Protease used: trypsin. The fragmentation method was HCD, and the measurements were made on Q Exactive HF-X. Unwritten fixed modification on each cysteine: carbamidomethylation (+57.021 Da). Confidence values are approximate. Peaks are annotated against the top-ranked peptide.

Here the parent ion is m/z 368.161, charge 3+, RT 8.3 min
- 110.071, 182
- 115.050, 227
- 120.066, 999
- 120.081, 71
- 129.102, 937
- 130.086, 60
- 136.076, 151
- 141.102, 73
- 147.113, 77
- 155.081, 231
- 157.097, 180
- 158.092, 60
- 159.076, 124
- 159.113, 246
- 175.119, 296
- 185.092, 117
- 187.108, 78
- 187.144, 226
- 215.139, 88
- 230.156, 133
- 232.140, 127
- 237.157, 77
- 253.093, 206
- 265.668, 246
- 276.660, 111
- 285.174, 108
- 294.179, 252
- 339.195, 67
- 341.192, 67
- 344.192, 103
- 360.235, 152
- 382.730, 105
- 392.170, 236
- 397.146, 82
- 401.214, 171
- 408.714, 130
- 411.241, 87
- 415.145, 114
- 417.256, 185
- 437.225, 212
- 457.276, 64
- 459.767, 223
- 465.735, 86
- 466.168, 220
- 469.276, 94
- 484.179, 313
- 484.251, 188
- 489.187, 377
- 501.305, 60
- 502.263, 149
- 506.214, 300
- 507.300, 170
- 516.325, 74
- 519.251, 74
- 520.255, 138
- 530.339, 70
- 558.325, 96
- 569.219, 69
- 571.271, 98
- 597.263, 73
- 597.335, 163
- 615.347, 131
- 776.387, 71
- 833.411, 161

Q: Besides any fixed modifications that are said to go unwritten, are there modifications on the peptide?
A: The answer is no.

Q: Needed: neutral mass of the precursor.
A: From (m/z − 1.00728) × 3 we get 1101.461 Da.

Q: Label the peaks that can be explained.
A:
imm. H	110.071
y1-NH3	158.092
y1	175.119
y2	232.140
b2	253.093
y3	392.170
b5-H2O	466.168
b5	484.179
y4-NH3	489.187
y4	506.214
b6	597.263

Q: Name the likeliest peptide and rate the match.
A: DHSSGLNCGR, probability 99%

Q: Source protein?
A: malate synthase (A0A0F7SWV3), residues 536 to 545; the same sequence is also encoded elsewhere (other genes: 1).

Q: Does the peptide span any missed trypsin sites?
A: No.